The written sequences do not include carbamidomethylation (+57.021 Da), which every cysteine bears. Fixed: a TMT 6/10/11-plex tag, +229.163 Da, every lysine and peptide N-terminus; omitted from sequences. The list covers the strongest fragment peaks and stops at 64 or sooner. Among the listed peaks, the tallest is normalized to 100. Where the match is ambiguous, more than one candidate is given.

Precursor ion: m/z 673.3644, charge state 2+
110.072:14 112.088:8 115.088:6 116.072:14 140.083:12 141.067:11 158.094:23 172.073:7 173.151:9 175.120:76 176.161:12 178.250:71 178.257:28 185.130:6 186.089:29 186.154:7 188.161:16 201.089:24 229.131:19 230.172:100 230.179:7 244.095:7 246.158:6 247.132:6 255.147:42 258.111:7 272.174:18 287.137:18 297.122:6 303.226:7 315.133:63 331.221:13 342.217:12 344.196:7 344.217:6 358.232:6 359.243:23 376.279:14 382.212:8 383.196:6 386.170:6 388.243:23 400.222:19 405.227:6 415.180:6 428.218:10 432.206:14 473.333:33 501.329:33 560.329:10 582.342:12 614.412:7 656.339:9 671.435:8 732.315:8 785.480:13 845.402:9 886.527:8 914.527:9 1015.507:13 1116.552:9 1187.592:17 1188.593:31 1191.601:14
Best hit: TGIIGNECPR - 0.99
Elemental formula: C53[13C]4H97N16[15N]O18S | Theoretical neutral mass: 1344.7023 Da | Error: +8.9 ppm | Explained intensity: 43% | Cleavages seen: 9 of 9 | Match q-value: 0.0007 | Protein: Anaerobic ribonucleoside-triphosphate reductase (Dhaf_0351, B8G1P5) | Neutral mass: 1344.714 Da | Stretches of unproven order: none
Ion assignments:
y1: 175.120
y2: 272.174
y3: 432.206
y6: 732.315
y7: 845.402
y9: 1015.507
b1: 331.221
b2: 388.243
b3: 501.329
b4: 614.412
b5: 671.435
b6: 785.480
b7: 914.527
y1-NH3: 158.094
y2-NH3: 255.147
y3-NH3: 415.180
a1: 303.226
a3: 473.333
a7: 886.527
imm R-NH3: 112.088
whole tag: 230.172

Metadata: The sample was sourced from Desulfitobacterium hafniense DCB-2. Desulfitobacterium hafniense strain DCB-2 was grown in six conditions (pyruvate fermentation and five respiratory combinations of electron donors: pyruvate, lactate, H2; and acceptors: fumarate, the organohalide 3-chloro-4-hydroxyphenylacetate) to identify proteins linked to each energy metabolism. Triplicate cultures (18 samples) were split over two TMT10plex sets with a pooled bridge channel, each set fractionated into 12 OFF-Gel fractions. Conditions of this sample: strain: DCB-2; material: cells; extract: OFF-Gel peptide fraction; fraction: 07. The proteins underwent trypsin digestion. Peptides were fragmented with HCD and the spectra were recorded on Orbitrap Fusion Lumos.